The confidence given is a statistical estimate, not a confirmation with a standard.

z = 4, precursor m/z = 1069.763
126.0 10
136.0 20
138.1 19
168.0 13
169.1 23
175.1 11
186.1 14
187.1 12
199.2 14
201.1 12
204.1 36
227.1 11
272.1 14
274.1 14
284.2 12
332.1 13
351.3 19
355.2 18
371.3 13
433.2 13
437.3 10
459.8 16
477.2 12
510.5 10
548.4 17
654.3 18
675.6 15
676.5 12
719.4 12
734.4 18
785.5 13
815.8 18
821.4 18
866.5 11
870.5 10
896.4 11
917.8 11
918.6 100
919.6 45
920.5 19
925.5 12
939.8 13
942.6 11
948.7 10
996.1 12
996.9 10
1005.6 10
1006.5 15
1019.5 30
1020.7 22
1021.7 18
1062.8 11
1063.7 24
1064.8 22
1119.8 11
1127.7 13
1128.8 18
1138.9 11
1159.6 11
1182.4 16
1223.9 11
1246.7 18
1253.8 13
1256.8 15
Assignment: LLQLTLEHDPHDTLGHGLGPETS(+79.97)PLSSPAYTPSGEAGSSAR - 0.55; alternatively LLQLTLEHDPHDTLGHGLGPETSPLSS(+79.97)PAYTPSGEAGSSAR - 0.10; alternatively LLQLTLEHDPHDTLGHGLGPETSPLS(+79.97)SPAYTPSGEAGSSAR - 0.10; alternatively LLQLTLEHDPHDTLGHGLGPET(+79.97)SPLSSPAYTPSGEAGSSAR - 0.10; alternatively another sequence or form - 0.15
Localization is not certain.
Taxon: Homo sapiens
Ions assigned, assuming the first:
| m/z | ion |
|---|---|
| 136.0 | Imm-Y |
| 175.1 | y1 |
| 199.2 | a2 |
| 227.1 | b2 |
| 355.2 | b3 |
| 459.8 | y10^2 |
| 477.2 | y5 |
| 510.5 | y11^2 |
| 548.4 | y6 |
| 719.4 | y15^2 |
| 734.4 | y8 |
| 821.4 | y9 |
| 918.6 | y10 |
| 919.6 | y10 iso1 |
| 939.8 | b17^2 |
| 948.7 | b8 |
| 996.1 | b18^2 |
| 1019.5 | y11 |
| 1063.7 | b9 |
| 1128.8 | b21-18^2 |
| 1253.8 | y13 or b37-98^3 |

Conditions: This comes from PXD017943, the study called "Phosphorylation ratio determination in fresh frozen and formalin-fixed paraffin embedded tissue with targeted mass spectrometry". Derived from Homo sapiens. The sample: material: fresh frozen brain tissue; clinical group: normal brain. Instrument used: Orbitrap Fusion Lumos. Low-resolution MS/MS; allow 0.5 m/z on fragment masses.